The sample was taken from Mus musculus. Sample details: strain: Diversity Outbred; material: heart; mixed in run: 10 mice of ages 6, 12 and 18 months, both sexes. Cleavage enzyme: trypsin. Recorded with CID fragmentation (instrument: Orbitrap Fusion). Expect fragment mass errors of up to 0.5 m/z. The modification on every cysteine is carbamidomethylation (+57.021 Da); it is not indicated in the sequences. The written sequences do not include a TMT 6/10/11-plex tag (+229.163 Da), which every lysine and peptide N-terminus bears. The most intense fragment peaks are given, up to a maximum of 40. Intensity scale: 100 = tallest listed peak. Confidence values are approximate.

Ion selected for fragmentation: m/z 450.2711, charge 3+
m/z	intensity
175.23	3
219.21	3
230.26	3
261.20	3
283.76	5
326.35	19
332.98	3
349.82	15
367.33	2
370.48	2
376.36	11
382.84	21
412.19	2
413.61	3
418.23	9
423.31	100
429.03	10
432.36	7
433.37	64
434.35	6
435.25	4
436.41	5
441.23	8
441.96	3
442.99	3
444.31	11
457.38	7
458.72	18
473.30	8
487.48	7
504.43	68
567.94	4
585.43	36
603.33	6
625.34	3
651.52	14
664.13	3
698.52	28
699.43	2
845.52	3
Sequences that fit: {"GGIQIM[Oxidation]AGK": "99%"}
PTMs: oxidation on M6 | Chemical formula: C53[13C]8H107N13[15N]2O16S | Mass error: -2.6 ppm | Bonds covered: 6 of 8 | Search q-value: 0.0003 | Protein's organism: Mus musculus | Precursor neutral mass: 1347.791 Da | Residues the ladder does not order: G1-I3
Explained peaks: 326.35: y4(2+) or b2-18, 349.82: b5(2+), 376.36: y1, 382.84: y5(2+), 423.31: b6(2+), 433.37: y2, 434.35: y2 M+1, 444.31: prec-18(3+), 457.38: b3, 458.72: b7(2+), 504.43: y3, 585.43: b4, 651.52: y4, 698.52: b5, 699.43: b5 M+1, 845.52: b6